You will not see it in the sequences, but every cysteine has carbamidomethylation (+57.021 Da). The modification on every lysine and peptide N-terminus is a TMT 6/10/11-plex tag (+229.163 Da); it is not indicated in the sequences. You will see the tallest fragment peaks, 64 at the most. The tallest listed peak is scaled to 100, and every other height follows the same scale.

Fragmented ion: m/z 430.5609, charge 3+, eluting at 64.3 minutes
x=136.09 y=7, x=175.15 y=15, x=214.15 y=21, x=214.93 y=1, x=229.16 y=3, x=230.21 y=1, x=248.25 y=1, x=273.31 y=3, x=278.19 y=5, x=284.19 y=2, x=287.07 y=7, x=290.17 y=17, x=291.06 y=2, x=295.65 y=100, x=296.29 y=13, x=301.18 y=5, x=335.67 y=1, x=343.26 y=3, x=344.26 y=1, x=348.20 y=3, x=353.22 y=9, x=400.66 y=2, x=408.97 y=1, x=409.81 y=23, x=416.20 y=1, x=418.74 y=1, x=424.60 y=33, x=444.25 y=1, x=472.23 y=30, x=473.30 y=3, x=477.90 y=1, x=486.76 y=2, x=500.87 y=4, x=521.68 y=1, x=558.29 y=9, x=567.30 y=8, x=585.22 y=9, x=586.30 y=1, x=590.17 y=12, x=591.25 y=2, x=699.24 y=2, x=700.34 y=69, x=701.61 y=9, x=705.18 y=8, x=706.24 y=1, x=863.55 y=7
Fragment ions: 295.65: y4^2+ | 700.34: b4 | 424.60: precursor-H2O^3+ | 472.23: b2 | 409.81: y6^2+ | 214.15: y3^2+ | 290.17: y2 | 175.15: y1 | 590.17: y4 | 585.22: b3 | 558.29: b7^2+ | 353.22: y5^2+ | 705.18: y5 | 567.30: b3-H2O | 136.09: Imm-Y | 863.55: b5 | 500.87: b6^2+ | 343.26: b1 | 473.30: b2 isotope | 591.25: y4 isotope | 706.24: y5 isotope | 586.30: b3 isotope
Suggested sequence: LEIDYHDR (confidence 99%)
Modified residues: only the fixed ones | Elemental formula: C54[13C]4H89N14[15N]O18 | Mass error: -0.5 ppm | Explained intensity: 85% | Taxon: Paratrimastix pyriformis

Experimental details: Taxonomy: Paratrimastix pyriformis. The sample: material: cells; tmt channels: differential centrifugation subcellular fractions (LOPIT). Digestion of the proteins employed trypsin. Acquisition: CID on Orbitrap Fusion. MS2 resolution: low (0.5 m/z tolerance).